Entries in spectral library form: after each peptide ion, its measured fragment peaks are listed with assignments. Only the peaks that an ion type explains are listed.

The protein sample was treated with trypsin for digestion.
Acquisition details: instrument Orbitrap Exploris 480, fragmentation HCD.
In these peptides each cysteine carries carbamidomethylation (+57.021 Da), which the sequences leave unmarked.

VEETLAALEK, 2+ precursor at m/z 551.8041
129.102 48 y1-18
130.086 13 y1-17
147.112 35 y1
201.122 100 a2
229.117 58 b2
256.164 10 internal LAA
258.144 10 y2-18
276.155 14 y2
286.176 5 internal TLA
357.214 9 internal TLAA
358.159 4 b3
385.204 5 internal AALE
389.238 18 y3
460.273 24 y4
531.311 31 y5
644.396 14 y6
745.444 25 y7
856.472 10 y8-18
874.482 44 y8
985.509 8 y9-18
1003.526 20 y9
Reliability: 99%

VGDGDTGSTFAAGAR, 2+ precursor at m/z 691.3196
112.087 3 imm R-17
120.080 4 imm F
127.050 4 internal GS-18
129.102 29 a2
145.060 6 internal GS
157.097 22 b2
158.092 3 y1-17
159.076 5 internal TG
173.055 23 internal GD
175.119 24 y1
189.086 3 internal ST
217.081 4 internal DT
230.077 9 internal GDG
246.156 3 y2
256.092 6 internal GDT-18
272.124 14 b3
274.101 6 internal GDT
288.082 14 internal DGD
303.177 20 y3
329.148 6 b4
345.103 25 internal GDGD
357.185 5 y4-17
374.214 23 y4
426.160 6 b5-18
444.168 12 b5
445.253 26 y5
527.206 4 b6-18
592.319 33 y6
780.397 42 y8
819.406 5 y9-18
837.419 100 y9
920.455 7 y10-18
938.466 75 y10
1035.477 4 y11-18
1053.493 23 y11
1092.505 3 y12-18
1093.504 3 y12-18 isotope
1110.513 33 y12
1225.543 17 y13
1264.549 5 y14-18
1282.561 29 y14
Reliability: 99%